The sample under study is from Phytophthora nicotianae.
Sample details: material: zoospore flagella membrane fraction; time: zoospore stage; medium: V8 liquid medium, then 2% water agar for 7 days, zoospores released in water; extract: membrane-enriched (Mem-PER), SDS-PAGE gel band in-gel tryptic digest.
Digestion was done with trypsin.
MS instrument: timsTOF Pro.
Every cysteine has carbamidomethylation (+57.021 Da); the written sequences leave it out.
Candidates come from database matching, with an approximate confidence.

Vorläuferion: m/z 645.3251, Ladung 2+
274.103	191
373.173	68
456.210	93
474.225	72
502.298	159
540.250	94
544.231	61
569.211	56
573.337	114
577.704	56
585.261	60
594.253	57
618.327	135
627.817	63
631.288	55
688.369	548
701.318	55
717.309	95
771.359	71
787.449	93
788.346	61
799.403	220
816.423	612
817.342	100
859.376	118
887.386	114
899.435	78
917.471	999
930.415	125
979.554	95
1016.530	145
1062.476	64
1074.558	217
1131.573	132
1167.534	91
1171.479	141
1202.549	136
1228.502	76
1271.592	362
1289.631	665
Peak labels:
ion	m/z
b3	274.103
b4	373.173
b5-H2O	456.210
b5	474.225
y5	502.298
y6	573.337
b6-NH3	585.261
y7	688.369
b7	717.309
b8	788.346
y8-NH3	799.403
y8	816.423
b9	859.376
y9	917.471
b10	930.415
y10	1016.530
y11	1131.573
precursor	1289.631
Plausible peptides:
1. SADVTQDAAAVNK (very high)
Mods: none; Monoisotopic mass: 1288.6259 Da; Precursor error: +7.5 ppm; Share of listed intensity explained: 66%; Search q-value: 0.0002; Neutral mass: 1288.636 Da; Cleavage: one end was not made by the enzyme; Order taken from the database: S1-A2, V11-K13